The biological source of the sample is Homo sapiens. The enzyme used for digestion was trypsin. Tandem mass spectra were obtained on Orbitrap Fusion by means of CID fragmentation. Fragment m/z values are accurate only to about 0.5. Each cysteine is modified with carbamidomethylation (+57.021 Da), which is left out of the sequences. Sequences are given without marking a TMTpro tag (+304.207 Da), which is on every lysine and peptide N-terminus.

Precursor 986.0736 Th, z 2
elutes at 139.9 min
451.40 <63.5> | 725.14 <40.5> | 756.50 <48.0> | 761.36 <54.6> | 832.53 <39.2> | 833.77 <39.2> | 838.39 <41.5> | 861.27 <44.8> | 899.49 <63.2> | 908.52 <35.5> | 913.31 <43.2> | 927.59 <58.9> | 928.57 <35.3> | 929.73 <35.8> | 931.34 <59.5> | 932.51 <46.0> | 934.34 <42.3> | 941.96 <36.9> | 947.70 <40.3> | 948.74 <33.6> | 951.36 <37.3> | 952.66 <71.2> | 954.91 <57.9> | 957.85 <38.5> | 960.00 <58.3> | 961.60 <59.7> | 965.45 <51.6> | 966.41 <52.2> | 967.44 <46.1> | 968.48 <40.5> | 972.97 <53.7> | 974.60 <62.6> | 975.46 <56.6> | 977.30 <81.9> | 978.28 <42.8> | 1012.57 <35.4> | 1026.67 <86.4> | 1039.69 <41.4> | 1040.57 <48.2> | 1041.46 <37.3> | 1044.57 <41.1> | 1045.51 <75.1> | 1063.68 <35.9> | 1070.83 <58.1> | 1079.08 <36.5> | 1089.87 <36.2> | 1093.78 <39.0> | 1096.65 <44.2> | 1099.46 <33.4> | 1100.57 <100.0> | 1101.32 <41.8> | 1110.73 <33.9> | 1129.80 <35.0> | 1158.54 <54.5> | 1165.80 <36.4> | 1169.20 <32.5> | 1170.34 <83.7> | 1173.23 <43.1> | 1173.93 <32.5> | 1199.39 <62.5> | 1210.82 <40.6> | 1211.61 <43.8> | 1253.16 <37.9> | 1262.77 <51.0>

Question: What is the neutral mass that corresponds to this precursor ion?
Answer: The neutral mass is 1970.133 Da, from (m/z − 1.00728) × 2.

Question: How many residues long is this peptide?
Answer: Peptide length = 12 residues.

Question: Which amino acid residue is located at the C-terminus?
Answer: K (lysine).

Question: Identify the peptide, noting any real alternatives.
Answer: ITLEAVLNTTCK
Probability: 0.98

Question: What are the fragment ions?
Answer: 451.40: y1 | 761.36: b4 | 832.53: b5 | 927.59: y5 | 928.57: y5 13C | 977.30: p-H2O++ | 1040.57: y6 | 1041.46: y6 13C | 1044.57: b7 | 1158.54: b8 | 1210.82: y8

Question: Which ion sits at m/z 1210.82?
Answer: The m/z 1210.82 peak is y8, meaning the last 8 residues (AVLNTTCK), charge 1+.